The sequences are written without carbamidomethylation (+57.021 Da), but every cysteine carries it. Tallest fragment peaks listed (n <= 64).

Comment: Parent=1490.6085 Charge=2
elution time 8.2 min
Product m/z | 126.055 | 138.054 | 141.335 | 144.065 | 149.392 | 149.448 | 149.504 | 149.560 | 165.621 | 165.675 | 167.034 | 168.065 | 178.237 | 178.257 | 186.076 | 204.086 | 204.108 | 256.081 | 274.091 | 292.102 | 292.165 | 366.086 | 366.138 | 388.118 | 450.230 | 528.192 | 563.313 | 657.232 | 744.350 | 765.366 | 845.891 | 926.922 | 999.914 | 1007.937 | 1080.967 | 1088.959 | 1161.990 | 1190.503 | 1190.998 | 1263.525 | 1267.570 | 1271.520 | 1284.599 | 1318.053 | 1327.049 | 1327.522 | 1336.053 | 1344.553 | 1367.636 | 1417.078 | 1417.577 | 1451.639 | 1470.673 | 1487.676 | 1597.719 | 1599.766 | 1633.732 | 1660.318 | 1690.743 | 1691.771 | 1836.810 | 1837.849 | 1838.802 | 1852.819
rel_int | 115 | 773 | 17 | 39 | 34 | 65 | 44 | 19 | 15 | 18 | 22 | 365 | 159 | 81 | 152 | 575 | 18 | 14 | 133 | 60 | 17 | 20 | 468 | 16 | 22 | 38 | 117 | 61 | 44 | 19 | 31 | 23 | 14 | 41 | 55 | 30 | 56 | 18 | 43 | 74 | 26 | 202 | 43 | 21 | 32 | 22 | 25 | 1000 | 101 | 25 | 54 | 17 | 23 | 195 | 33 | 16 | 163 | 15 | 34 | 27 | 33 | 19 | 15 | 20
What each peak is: 450.230 -> y4 | 563.313 -> y5 | 765.366 -> y7 | 292.165 -> b2 | 138.054 -> oxonium HexNAc fragment | 144.065 -> oxonium HexNAc fragment | 168.065 -> oxonium HexNAc-2H2O | 186.076 -> oxonium HexNAc-H2O | 204.086 -> oxonium HexNAc | 274.091 -> oxonium NeuAc-H2O | 292.102 -> oxonium NeuAc | 366.138 -> oxonium HexHexNAc | 528.192 -> oxonium Hex2HexNAc | 657.232 -> oxonium HexHexNAcNeuAc | 744.350 -> Y1(2+) | 845.891 -> Y2(2+) | 926.922 -> Y3(2+) | 1007.937 -> Y4(2+) | 1088.959 -> Y5(2+) | 1284.599 -> Y0 | 1487.676 -> Y1 | 1633.732 -> Y1+Fuc | 1690.743 -> Y2 | 1836.810 -> Y2+Fuc | 1852.819 -> Y3
Peptide: YKN[Glycan:HexNAc3Hex4Fuc1NeuAc1]NSDISSTR with an M+1 precursor
Probability correct: 0.90
Chemical formula: C117H191N21O68
Intensity explained: 57%
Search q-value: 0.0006
Source protein: Immunoglobulin heavy constant mu (IGHM, P01871)
Residues: 44-54
Neutral mass: 2979.202 Da (M+1 peak)
Stretches of unproven order: Y1-K2, S5-D6, S8-R11

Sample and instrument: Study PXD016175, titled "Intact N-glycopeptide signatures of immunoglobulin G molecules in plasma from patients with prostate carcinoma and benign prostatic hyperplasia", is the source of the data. Species sampled: Homo sapiens. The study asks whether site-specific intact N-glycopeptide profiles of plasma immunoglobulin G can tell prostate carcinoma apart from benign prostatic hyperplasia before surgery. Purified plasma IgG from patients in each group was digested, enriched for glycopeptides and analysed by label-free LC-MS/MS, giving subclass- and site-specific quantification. The sample: material: blood plasma, purified IgG; clinical group: benign prostatic hyperplasia; extract: HILIC N-glycopeptide enrichment. Enzyme used for proteolysis: trypsin. Spectra were recorded on Orbitrap Fusion Lumos using HCD fragmentation.